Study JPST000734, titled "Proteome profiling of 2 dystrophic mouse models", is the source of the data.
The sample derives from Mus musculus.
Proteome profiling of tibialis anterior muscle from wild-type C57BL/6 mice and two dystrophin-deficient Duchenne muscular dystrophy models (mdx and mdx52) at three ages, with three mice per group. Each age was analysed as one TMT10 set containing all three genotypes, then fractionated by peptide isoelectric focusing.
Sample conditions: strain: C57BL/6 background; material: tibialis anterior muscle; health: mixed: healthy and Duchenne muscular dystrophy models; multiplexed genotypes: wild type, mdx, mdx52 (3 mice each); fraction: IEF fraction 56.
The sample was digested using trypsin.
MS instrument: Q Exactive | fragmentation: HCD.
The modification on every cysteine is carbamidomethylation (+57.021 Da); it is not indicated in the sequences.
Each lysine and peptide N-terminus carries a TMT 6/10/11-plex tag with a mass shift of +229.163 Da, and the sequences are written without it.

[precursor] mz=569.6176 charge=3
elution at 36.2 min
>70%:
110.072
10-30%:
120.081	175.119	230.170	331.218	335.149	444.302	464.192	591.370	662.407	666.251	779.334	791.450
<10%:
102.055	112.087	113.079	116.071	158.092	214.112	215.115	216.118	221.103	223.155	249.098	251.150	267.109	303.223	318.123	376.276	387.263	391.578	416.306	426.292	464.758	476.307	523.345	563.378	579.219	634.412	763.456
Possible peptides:
- TIFAEHLSDECR (99%)
Chemical formula: C70[13C]4H116N19[15N]O24S; Calculated mass: 1705.8297 Da; Error: +0.8 ppm; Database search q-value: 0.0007
Matched peaks:
y(1)	175.119
y(2)	335.149
y(3)	464.192
y(4)	579.219
y(5)	666.251
y(6)	779.334
b(1)	331.218
b(2)	444.302
b(3)	591.370
b(4)	662.407
b(5)	791.450
b(6)^2	464.758
y(1)-17	158.092
y(2)-17	318.123
b(2)-18	426.292
a(1)	303.223
a(2)	416.306
a(3)	563.378
a(4)	634.412
a(5)	763.456
int(HL-28)	223.155
int(EH-18)	249.098
int(HL)	251.150
int(EH)	267.109
Imm-E	102.055
Imm-H	110.072
Imm-R-17	112.087
Imm-F	120.081
cleaved tag	230.170